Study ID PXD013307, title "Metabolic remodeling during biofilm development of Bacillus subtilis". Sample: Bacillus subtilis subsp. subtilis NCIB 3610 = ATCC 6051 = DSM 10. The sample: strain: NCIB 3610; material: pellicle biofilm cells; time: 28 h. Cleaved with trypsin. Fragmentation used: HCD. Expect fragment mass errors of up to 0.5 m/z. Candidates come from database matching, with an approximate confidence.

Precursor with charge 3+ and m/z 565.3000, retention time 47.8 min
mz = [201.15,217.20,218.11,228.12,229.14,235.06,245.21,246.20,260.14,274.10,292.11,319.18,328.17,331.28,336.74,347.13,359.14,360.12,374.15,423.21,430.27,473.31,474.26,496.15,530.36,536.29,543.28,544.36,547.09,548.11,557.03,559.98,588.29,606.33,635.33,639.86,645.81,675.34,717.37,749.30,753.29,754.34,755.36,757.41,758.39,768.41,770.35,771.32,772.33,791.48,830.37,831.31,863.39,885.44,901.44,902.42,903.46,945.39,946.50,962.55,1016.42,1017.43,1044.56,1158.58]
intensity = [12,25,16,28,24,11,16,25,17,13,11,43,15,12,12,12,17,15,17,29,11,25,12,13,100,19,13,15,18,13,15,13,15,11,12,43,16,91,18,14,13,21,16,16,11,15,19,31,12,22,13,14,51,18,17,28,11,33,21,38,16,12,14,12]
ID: LGFSMNVDLEDVKVK (99%)
Elemental formula: C75H124N18O24S
Monoisotopic mass: 1692.8757 Da
Bonds covered: 8 of 14
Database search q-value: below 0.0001
Source protein: Homoserine dehydrogenase (hom, P19582)
Residues: 212-226
Protein's organism: Bacillus subtilis
Neutral mass: 1692.878 Da
Stretches of unproven order: L1-M5, D11-V12, V14-K15
Fragment matches: y2 at 246.20; y3 at 374.15; y5 at 588.29; y6 at 717.37; y7 at 830.37; y8 at 945.39; y9 at 1044.56; y10 at 1158.58; b5 at 536.29; b7 at 749.30; y4 or y8^2 at 473.31; y8+i at 946.50